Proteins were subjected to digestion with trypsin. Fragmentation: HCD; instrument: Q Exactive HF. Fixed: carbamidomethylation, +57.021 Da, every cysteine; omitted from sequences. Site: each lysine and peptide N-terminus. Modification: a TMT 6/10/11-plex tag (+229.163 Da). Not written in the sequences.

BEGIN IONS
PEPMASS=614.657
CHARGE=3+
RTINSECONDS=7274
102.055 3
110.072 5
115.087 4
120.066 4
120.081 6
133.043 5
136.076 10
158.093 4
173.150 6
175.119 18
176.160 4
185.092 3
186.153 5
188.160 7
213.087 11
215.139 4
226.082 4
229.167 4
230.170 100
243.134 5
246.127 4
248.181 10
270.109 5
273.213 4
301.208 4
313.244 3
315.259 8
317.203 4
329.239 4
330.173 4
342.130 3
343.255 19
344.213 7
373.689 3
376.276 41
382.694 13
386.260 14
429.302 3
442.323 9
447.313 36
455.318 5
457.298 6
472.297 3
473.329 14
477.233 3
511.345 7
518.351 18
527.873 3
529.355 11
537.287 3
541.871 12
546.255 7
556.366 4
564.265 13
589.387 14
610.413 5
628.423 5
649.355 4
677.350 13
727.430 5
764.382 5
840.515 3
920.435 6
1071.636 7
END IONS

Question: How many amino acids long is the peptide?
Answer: The peptide is 13 residues long.

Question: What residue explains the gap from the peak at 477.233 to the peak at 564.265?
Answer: The difference is 87.032, which corresponds to serine (S), residue mass 87.032.

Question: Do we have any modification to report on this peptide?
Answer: Modifications to report: none.

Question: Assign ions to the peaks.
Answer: y1 +K 376.276, y2 +A 447.313, y3 +A 518.351, y4 +A 589.387, b1 +S 317.203, b2 +C 477.233, b3 +S 564.265, b4 +I 677.350, b5 +S 764.382, y2-18 429.302, b3-18 546.255, a4 649.355, immonium E 102.055, immonium C(cam) 133.043, intact tag 230.170

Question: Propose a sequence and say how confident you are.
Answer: SCSISSCLEAAAK (0.99)